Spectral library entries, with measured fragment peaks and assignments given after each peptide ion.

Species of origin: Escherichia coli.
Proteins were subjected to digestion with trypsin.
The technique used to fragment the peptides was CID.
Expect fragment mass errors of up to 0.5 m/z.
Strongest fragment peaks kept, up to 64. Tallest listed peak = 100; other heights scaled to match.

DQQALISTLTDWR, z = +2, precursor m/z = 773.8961
361.08 : 22 [y2]
362.10 : 11
443.01 : 11 [b4]
449.07 : 11
476.11 : 20 [y3]
537.69 : 11
556.31 : 25 [b5]
577.18 : 34 [y4]
581.83 : 18
620.65 : 13
621.93 : 20
652.14 : 12
669.30 : 46 [b6]
671.87 : 14
673.32 : 14
676.26 : 19
690.17 : 22 [y5]
697.83 : 14
701.13 : 11
707.75 : 12
708.93 : 13
717.17 : 19
724.75 : 12
727.89 : 20
728.74 : 11
729.78 : 23
737.94 : 20
738.97 : 11
740.19 : 12
742.38 : 13
745.51 : 11
747.31 : 11
751.79 : 20
753.13 : 16
754.22 : 12
755.38 : 38
756.14 : 100
757.33 : 17
764.77 : 68 [precursor-H2O^2]
782.63 : 11
791.32 : 36 [y6]
799.31 : 15
800.24 : 11
857.20 : 12
870.36 : 14
871.32 : 12
878.35 : 58 [y7]
879.21 : 24 [y7 M+1]
918.15 : 12
920.31 : 14
952.42 : 17 [b9-H2O]
970.36 : 15 [b9]
991.38 : 37 [y8]
998.36 : 18
999.34 : 18
1071.46 : 13 [b10]
1097.41 : 14
1098.33 : 18
1104.42 : 15 [y9]
1152.37 : 11
1175.53 : 11 [y10]
1186.42 : 12 [b11]
1196.44 : 11
1197.37 : 12
Assignment confidence: near certain, 99%